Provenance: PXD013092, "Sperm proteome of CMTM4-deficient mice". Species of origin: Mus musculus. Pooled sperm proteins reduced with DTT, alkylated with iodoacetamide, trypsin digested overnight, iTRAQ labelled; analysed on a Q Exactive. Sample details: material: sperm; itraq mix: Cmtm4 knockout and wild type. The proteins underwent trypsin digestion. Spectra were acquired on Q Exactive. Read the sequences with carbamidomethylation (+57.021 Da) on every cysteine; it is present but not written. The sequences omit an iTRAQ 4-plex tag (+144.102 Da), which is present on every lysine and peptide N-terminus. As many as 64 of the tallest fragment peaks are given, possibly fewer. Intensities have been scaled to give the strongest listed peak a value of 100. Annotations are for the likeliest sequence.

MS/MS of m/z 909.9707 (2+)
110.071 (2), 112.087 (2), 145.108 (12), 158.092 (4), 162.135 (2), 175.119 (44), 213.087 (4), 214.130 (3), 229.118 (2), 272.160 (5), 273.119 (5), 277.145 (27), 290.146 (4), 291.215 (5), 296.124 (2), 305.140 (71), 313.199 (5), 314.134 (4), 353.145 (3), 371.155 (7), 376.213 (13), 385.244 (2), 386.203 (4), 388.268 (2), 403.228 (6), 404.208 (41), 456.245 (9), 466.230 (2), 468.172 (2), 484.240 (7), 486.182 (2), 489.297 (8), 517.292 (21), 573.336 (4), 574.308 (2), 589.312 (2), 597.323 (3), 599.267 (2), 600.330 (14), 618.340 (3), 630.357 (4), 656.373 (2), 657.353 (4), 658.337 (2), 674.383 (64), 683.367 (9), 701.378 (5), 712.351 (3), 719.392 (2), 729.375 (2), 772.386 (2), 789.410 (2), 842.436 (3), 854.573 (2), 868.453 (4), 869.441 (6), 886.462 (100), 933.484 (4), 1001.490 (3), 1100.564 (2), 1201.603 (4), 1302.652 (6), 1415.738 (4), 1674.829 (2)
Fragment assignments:
112.087,immonium R-NH3
145.108,intact tag
158.092,y1-NH3
175.119,y1
213.087,internal DP
229.118,internal ID
272.160,internal TGI
273.119,y2-NH3
277.145,a1
290.146,y2
296.124,internal PDT-H2O
305.140,b1
314.134,internal PDT
371.155,internal PDTG
376.213,a2
385.244,internal TGII
403.228,y3
404.208,b2
484.240,internal PDTGI
489.297,a3
517.292,b3
573.336,y5
597.323,internal PDTGII
600.330,b4-H2O
618.340,b4
656.373,y6-H2O
657.353,y6-NH3
674.383,y6
701.378,b5-H2O
719.392,b5
772.386,y7-NH3
789.410,y7
868.453,y8-H2O
869.441,y8-NH3
886.462,y8
933.484,b7
1001.490,y9
1100.564,y10
1201.603,y11
1302.652,y12
1415.738,y13
Interpretation: CVLTTVDPDTGIIDR
Reliability: 99%
Alternative assignments: nothing close
Modified residues: only the fixed ones
Elemental formula: C74[13C]3H131N20[15N]O27S
Calculated monoisotopic mass: 1817.9315 Da
Mass error: -2.6 ppm
Explained intensity: 88%
Cleavages seen: 13 of 14
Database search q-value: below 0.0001
Protein: Mitochondrial amidoxime reducing component 2 (Mtarc2, Q922Q1)
Precursor neutral mass: 1817.927 Da